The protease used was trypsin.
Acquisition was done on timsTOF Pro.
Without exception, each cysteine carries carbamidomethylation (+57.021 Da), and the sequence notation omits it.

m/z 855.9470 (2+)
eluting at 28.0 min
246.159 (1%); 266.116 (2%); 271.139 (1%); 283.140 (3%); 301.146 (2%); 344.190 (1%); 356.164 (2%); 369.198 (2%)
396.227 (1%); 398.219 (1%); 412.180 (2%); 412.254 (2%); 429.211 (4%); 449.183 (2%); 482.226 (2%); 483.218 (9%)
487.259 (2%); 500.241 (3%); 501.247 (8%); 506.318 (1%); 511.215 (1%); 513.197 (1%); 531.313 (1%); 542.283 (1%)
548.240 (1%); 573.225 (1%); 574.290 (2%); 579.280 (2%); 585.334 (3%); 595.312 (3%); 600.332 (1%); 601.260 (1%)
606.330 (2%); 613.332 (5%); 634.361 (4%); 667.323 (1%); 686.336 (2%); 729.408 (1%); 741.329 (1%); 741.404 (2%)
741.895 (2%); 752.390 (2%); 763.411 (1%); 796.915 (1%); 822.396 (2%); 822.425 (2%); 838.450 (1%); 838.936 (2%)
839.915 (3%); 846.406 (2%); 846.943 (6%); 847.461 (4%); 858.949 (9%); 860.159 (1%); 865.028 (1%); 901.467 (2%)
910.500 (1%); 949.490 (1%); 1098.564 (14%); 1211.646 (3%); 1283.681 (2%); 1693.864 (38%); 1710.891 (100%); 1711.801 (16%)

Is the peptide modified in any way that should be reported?
No modification to report.

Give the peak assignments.
246.159: y2
506.318: y4
634.361: y5
763.411: y6
1098.564: y9
1211.646: y10
606.330: y10(2+)
741.404: y13(2+)
301.146: b3
429.211: b4
500.241: b5
613.332: b6
283.140: b3-H2O
412.180: b4-NH3
482.226: b5-H2O
483.218: b5-NH3
595.312: b6-H2O
585.334: a6
846.943: precursor-H2O(2+)
1710.891: precursor
271.139: int(AQA)

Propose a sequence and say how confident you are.
QTAQALPTHEQFIAR (confident)

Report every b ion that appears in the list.
b3, b4, b5 and b6.

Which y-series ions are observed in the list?
y2, y4, y5, y6, y9, y10 and y13.

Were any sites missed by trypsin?
The peptide contains none.